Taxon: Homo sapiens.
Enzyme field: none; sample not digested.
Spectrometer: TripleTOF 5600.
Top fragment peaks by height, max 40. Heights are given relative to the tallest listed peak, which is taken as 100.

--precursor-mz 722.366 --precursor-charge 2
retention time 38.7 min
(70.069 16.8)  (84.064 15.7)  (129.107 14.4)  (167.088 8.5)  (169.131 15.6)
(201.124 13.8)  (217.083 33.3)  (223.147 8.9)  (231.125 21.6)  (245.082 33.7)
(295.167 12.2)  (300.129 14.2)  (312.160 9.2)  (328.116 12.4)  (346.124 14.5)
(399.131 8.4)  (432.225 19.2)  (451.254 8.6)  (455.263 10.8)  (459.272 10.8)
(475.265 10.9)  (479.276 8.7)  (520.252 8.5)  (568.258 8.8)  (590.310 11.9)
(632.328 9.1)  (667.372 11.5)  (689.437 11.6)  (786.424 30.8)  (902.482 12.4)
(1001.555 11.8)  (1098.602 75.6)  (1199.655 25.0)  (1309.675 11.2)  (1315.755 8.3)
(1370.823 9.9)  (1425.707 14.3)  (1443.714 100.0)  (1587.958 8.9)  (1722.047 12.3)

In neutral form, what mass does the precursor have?
1442.717 Da, obtained as 2 × (m/z − 1.00728).

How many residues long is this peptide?
It has 12 residues.

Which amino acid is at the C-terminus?
Tyrosine, written Y.

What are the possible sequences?
#1 DETPVDLNKHLY - 99%

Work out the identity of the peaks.
217.083  a2
245.082  b2
295.167  y2
312.160  PVD internal
328.116  b3-H2O
346.124  b3
432.225  y3
902.482  y7
1001.555  y8
1098.602  y9
1199.655  y10
1443.714  precursor

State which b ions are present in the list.
b2 and b3.

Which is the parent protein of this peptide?
Phosphatidylinositol 4-phosphate 3-kinase C2 domain-containing subunit alpha (PIK3C2A, O00443), residues 524 to 535.

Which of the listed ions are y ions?
y2, y3, y7, y8, y9 and y10.

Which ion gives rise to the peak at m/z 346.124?
At m/z 346.124 the ion is b3, which denotes the first 3 residues (DET), charge 1+.